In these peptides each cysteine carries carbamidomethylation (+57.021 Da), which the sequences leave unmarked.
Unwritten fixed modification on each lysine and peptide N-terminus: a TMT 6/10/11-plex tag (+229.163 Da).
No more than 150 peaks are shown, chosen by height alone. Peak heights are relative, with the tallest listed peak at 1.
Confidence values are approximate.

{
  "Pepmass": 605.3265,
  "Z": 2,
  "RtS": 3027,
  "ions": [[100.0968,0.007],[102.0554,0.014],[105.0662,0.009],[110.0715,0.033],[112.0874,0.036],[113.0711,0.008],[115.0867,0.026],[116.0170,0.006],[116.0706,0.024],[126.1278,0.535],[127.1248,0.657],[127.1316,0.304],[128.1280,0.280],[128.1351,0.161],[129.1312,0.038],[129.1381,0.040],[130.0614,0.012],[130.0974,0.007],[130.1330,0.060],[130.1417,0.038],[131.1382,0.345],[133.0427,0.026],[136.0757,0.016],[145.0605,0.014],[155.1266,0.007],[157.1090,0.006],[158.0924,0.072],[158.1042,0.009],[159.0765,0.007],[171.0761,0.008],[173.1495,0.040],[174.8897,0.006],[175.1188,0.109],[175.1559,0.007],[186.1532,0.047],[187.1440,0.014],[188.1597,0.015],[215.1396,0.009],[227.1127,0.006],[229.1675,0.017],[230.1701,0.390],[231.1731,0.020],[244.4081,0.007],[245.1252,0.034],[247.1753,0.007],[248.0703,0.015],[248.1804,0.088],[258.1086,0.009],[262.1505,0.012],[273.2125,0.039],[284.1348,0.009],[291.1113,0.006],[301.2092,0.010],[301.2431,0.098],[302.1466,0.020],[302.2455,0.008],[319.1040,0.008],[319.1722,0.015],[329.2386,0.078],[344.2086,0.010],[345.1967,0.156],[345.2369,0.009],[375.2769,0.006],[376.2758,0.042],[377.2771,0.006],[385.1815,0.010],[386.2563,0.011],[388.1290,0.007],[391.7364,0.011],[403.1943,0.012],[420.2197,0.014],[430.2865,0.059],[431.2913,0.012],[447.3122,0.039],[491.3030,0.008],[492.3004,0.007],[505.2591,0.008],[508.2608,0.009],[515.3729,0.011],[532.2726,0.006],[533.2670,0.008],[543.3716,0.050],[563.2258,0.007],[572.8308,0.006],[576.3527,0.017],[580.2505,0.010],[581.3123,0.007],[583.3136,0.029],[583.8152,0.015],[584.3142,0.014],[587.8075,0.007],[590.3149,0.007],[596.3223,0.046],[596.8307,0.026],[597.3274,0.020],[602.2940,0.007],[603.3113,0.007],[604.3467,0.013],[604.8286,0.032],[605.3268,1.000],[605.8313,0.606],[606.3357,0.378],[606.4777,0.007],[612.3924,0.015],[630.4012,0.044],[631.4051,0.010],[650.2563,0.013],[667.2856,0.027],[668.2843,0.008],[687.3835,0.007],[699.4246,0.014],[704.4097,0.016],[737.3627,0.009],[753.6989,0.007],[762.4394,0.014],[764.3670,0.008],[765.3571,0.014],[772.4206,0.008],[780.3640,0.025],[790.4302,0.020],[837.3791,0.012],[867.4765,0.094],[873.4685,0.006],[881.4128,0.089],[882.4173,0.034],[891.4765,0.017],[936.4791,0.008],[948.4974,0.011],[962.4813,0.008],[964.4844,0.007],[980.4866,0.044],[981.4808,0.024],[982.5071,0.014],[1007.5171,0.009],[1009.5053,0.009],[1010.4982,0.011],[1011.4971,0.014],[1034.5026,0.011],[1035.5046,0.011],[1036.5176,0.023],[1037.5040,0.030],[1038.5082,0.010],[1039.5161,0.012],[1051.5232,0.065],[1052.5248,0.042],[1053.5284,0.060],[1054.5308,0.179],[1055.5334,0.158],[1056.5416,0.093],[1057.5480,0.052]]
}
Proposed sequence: VTISCSGRT (99%)
Modifications: only the fixed ones; Calculated mass: 1208.6386 Da; Error: -0.1 ppm; Share of listed intensity explained: 69%; Backbone bonds with an ion: 5 of 8; Cleavage: one end was not made by the enzyme
Fragment matches: 420.2197 [y4], 580.2505 [y5], 667.2856 [y6], 780.3640 [y7], 881.4128 [y8], 329.2386 [b1], 430.2865 [b2], 543.3716 [b3], 630.4012 [b4], 790.4302 [b5], 102.0554 [y1-H2O], 403.1943 [y4-NH3], 563.2258 [y5-NH3], 650.2563 [y6-NH3], 612.3924 [b4-H2O], 772.4206 [b5-H2O], 301.2431 [a1], 515.3729 [a3], 762.4394 [a5], 596.3223 [prec-H2O++], 605.3268 [prec++], 112.0874 [imm. R-NH3], 133.0427 [imm. C(cam)], 230.1701 [whole tag], 126.1278 [reporter], 127.1248 [reporter], 127.1316 [reporter], 128.1280 [reporter], 128.1351 [reporter], 129.1312 [reporter], 129.1381 [reporter], 130.1330 [reporter], 130.1417 [reporter], 131.1382 [reporter], 231.1731 [whole tag isotope], 302.2455 [a1 isotope], 431.2913 [b2 isotope], 605.8313 [prec++ isotope], 606.3357 [prec++ 2nd isotope], 631.4051 [b4 isotope], 668.2843 [y6 isotope], 882.4173 [y8 isotope]

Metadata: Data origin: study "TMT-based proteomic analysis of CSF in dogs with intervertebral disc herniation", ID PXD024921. Organism: Canis lupus familiaris. The study profiles cerebrospinal fluid proteins in dogs with intervertebral disc herniation and in healthy control dogs, to find disease-related proteins and pathways. Nine affected and six healthy dogs were labelled with TMT 10-plex across two multiplexed experiments, each including a pooled internal standard. Metabolomics was done separately. Conditions of this sample: material: cerebrospinal fluid; multiplexed groups: intervertebral disc herniation and healthy control, with pooled internal standard. The proteins had been digested by trypsin. Spectra were acquired on Q Exactive Plus.